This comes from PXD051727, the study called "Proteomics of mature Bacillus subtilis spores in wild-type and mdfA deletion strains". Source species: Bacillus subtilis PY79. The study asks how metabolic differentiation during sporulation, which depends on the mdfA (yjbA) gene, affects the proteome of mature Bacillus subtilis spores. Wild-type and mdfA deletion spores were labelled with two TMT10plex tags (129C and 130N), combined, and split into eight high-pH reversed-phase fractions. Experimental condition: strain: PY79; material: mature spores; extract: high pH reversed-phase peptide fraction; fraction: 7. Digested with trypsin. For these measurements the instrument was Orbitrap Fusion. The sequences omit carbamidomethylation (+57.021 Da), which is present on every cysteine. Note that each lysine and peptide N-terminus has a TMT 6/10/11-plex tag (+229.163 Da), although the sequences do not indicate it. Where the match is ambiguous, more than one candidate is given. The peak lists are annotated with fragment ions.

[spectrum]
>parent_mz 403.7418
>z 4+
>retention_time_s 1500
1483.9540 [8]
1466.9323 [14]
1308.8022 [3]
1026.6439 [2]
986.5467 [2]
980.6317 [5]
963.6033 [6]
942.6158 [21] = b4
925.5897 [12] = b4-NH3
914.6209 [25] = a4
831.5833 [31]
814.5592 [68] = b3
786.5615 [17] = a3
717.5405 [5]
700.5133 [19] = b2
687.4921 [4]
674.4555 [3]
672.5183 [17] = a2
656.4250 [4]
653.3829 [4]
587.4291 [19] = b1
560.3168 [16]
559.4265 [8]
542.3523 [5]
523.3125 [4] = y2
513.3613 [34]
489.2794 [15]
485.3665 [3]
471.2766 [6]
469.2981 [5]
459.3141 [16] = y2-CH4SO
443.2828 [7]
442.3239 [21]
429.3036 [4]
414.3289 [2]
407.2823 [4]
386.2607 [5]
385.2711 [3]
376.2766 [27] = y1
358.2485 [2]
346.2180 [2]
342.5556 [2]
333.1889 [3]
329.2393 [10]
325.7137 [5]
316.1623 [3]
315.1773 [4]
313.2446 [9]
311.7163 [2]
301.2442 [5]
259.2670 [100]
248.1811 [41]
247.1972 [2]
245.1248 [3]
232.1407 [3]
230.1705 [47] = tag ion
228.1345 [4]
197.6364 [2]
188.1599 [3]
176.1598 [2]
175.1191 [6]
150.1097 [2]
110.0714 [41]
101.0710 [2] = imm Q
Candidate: KINQM(+15.99)M(+15.99)K
Probability correct: 99%
Modified residues: oxidation on M5 and oxidation on M6
Formula: C61[13C]12H129N14[15N]3O18S2
Calculated mass: 1610.9457 Da
Explained intensity: 38%
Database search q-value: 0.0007
Protein match: UPF0154 protein YneF (yneF, P45708)
Protein positions: 59-65
Species: Bacillus subtilis
Observed mass: 1610.938 Da